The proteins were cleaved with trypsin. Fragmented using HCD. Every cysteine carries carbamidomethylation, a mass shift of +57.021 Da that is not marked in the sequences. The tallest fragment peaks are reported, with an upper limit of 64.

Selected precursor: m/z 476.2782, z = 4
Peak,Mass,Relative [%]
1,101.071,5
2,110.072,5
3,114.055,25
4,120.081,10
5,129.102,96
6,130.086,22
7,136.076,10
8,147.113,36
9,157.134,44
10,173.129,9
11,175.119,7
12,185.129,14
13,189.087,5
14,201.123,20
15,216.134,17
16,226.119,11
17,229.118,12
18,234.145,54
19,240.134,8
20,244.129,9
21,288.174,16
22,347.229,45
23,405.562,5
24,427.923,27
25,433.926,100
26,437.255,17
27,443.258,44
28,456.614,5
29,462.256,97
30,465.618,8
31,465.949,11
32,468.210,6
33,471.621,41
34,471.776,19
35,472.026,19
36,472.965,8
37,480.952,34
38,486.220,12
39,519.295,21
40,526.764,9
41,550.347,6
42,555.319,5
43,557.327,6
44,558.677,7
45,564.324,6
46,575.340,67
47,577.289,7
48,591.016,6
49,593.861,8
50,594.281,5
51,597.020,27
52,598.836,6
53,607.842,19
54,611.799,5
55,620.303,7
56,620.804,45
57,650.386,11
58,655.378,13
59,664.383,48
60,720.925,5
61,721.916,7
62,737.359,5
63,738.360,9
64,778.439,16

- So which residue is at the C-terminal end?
  Lysine [K].

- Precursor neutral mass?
  Multiplying (m/z − 1.00728) by 4 gives a neutral mass of 1901.084 Da.

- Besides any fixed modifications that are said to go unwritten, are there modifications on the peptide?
  Yes: acetylation on the N-terminus.

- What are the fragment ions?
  {"147.113": "y1+", "234.145": "y2+", "347.229": "y3+", "462.256": "y4+", "575.340": "y5+", "288.174": "y5++", "472.965": "y12+++", "558.677": "y14+++", "597.020": "y15+++", "114.055": "b1+", "486.220": "b4+", "564.324": "b9++", "607.842": "b10++", "405.562": "b10+++", "664.383": "b11++", "443.258": "b11+++", "720.925": "b12++", "480.952": "b12+++", "778.439": "b13++", "519.295": "b13+++", "129.102": "y1-H2O+", "130.086": "y1-NH3+", "216.134": "y2-H2O+", "557.327": "y5-H2O+", "468.210": "b4-H2O+", "555.319": "b9-H2O++", "598.836": "b10-H2O++", "655.378": "b11-H2O++", "471.776": "prec-H2O++++", "472.026": "prec-NH3++++", "173.129": "internal-SI-CO", "201.123": "internal-SI", "229.118": "internal-LD", "244.129": "internal-DK"}

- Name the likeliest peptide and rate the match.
  (+42.01)-ADKEKKKKESILDLSK - 99%

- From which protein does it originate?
  U6 snRNA-associated Sm-like protein LSm7 (LSM7, Q9UK45), residues 2 to 17.

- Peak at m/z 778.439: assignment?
  At m/z 778.439 the ion is b13++, which denotes the first 13 residues (ADKEKKKKESILD), charge 2+.

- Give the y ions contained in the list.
  y1, y2, y3, y4, y5, y12, y14 and y15.

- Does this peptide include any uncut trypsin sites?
  5 skipped, after K3, K5, K6, K7 and K8.